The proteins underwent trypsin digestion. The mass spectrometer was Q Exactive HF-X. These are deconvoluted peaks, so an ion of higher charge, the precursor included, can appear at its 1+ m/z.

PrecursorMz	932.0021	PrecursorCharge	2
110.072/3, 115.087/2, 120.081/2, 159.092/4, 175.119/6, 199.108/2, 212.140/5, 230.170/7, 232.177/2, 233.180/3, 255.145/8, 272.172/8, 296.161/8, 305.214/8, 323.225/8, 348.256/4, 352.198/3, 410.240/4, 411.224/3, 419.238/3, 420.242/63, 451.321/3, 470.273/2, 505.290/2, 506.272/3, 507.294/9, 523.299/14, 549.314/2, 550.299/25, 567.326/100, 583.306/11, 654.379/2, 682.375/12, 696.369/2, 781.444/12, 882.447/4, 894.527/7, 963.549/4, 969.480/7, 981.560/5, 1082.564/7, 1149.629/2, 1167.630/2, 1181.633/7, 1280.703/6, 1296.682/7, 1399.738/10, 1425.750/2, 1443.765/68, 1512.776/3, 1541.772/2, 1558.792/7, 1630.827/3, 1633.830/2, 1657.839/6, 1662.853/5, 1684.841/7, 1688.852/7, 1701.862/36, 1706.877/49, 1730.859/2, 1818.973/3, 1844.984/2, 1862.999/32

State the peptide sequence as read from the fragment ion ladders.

The precursor at m/z 932.0021 with charge 2+ has a neutral mass of 1861.990 Da.

Take water plus a proton (19.018) as the start and read the y series from the C-terminus:
y1 175.119: +156.101 = R
y2 272.172: +97.053 = P
y4 470.273: +198.101 = a gap (could be P + T, in either order)
y5 567.326: +97.053 = P
y6 696.369: +129.043 = E
y7 882.447: +186.078 = W
y8 969.480: +87.033 = S
y9 1082.564: +113.084 = L/I
y10 1181.633: +99.069 = V
y11 1280.703: +99.070 = V
y12 1443.765: +163.062 = Y
Gap between the last y ion and the whole peptide (MH+): 419.23 = a mass that would fit D, after taking off the terminal +304.21

b ladder, starting at 1.007 for a proton, read from the N-terminus:
b1 420.242: +419.235 = a mass that would fit D, after taking off the terminal +304.21
b2 583.306: +163.064 = Y
b3 682.375: +99.069 = V
b4 781.444: +99.069 = V
b5 894.527: +113.083 = L/I
b6 981.560: +87.033 = S
b7 1167.630: +186.070 = W
b8 1296.682: +129.052 = E

What the steps support is [gap 419.235]YVVLSWEP[gap 198.101]PR; they leave the rest open. L = Leu or Ile.

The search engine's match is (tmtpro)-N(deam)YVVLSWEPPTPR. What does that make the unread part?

419.235 Da is (tmtpro)-N(deam), whose residues add up to 419.234.
198.101 Da is PT, whose residues add up to 198.100.
The peptide's calculated mass is 1861.990 Da.

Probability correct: 99%
Fragment assignments: y5+ (567.326); y12+ (1443.765); b1+ (420.242); prec+ (1862.999); y5-NH3+ (550.299); b3+ (682.375); b4+ (781.444); b2+ (583.306); internal-PPT (296.161); y2+ (272.172); y2-NH3+ (255.145); intact tag (305.214); y9+ (1082.564); b5+ (894.527); y8+ (969.480); y10+ (1181.633); b8+ (1296.682); y11+ (1280.703); y1+ (175.119); b6+ (981.560); b6-H2O+ (963.549); immonium W (159.092); y7+ (882.447); y12-H2O+ (1425.750); a3+ (654.379); internal-PT (199.108); y4+ (470.273); y5-H2O+ (549.314); b7-H2O+ (1149.629); y6+ (696.369); b7+ (1167.630)